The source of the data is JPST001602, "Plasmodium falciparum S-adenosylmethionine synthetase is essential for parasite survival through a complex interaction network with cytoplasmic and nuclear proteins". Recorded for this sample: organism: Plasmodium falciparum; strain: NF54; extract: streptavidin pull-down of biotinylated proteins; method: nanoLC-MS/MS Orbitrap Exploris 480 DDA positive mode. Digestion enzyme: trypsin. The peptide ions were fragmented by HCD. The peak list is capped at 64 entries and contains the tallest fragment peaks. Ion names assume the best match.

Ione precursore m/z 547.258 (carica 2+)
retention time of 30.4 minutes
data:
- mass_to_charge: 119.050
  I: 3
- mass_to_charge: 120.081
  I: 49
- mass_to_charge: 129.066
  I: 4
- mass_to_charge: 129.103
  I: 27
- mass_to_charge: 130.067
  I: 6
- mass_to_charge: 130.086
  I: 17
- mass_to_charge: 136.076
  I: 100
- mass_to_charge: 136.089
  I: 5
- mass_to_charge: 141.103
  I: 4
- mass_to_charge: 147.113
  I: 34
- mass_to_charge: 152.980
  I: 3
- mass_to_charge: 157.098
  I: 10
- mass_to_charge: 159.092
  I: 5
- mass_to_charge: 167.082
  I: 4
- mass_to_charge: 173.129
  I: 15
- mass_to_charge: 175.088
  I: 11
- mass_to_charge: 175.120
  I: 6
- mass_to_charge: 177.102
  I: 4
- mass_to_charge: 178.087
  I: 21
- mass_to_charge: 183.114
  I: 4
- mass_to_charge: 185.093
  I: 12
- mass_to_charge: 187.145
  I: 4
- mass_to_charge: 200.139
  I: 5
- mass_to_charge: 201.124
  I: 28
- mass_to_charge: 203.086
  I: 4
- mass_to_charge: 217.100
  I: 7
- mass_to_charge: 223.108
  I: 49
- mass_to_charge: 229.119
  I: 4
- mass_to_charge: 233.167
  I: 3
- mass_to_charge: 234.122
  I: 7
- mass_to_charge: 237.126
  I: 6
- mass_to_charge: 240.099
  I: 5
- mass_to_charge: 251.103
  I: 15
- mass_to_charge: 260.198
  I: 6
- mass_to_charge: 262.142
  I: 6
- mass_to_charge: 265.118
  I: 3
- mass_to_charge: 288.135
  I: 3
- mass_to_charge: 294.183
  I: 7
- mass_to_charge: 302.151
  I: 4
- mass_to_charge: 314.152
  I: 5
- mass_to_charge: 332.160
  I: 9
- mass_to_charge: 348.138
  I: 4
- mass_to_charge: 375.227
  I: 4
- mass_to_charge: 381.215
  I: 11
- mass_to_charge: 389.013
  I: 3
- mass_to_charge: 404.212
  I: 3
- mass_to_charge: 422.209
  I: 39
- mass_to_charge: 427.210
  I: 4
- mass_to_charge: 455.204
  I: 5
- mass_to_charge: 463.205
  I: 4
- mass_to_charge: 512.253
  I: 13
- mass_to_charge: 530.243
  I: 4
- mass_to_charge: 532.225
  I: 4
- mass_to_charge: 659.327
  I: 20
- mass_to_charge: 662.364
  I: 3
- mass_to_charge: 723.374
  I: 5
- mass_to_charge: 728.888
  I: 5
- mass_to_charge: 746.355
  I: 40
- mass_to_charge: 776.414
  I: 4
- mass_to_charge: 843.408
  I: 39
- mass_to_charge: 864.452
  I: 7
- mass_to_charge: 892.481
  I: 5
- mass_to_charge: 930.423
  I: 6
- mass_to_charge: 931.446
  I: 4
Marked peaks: y(1) +K (147.113) | y(2) +F (294.183) | y(3) +S (381.215) | y(4) +M (512.253) | y(5) +F (659.327) | y(6) +S (746.355) | y(7) +P (843.408) | y(7)(2+) (422.209) | b(2) +YS (251.103) | y(1)-18 (129.103) | y(1)-17 (130.086) | a(2) (223.108) | internal-SP-28 (157.098) | internal-SP-18 (167.082) | internal-SP (185.093) | internal-PSF-18 (314.152) | internal-PSF (332.160) | internal-PSFM (463.205) | Imm-F (120.081) | Imm-Y (136.076)
What it could be:
- YSPSFMSFK - 0.99
Mods: none; Cleavages seen: 7 of 8; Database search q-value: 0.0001; Measured neutral mass: 1092.501 Da; Residues whose order the peaks leave open: Y1-S2